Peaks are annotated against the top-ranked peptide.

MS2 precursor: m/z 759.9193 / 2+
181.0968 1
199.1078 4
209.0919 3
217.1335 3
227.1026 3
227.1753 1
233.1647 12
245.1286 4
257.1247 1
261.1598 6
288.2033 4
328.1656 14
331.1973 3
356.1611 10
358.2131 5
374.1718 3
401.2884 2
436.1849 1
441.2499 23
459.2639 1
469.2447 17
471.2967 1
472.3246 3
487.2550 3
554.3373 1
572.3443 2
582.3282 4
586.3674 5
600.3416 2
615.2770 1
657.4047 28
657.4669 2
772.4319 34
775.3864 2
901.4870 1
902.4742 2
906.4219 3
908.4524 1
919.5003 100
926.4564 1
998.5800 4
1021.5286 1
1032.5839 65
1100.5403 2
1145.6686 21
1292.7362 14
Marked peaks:
288.2033 → y2
401.2884 → y3
472.3246 → y4
586.3674 → y5
657.4047 → y6
772.4319 → y7
919.5003 → y8
1032.5839 → y9
1145.6686 → y10
1292.7362 → y11
227.1026 → b2
374.1718 → b3
487.2550 → b4
600.3416 → b5
901.4870 → y8-H2O
902.4742 → y8-NH3
209.0919 → b2-H2O
356.1611 → b3-H2O
469.2447 → b4-H2O
582.3282 → b5-H2O
1100.5403 → b10-H2O
199.1078 → a2
459.2639 → a4
572.3443 → a5
217.1335 → internal-PF-CO
227.1753 → internal-LL
233.1647 → internal-FL-CO
245.1286 → internal-PF
257.1247 → internal-ANA
261.1598 → internal-FL
358.2131 → internal-PFL
471.2967 → internal-PFLL
Best hit: EPFLLFDANAILR (firm, 99%)
Modified residues: none; Theoretical neutral mass: 1517.8242 Da; Error: -0.1 ppm; Share of listed intensity explained: 87%; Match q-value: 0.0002; Species: Saccharomyces cerevisiae

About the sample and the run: The sample material stems from Saccharomyces cerevisiae. Sample conditions: material: affinity pull-down eluate. Protein digestion was performed with trypsin. Instrument used: Orbitrap Fusion Lumos. These are deconvoluted peaks, so an ion of higher charge, the precursor included, can appear at its 1+ m/z.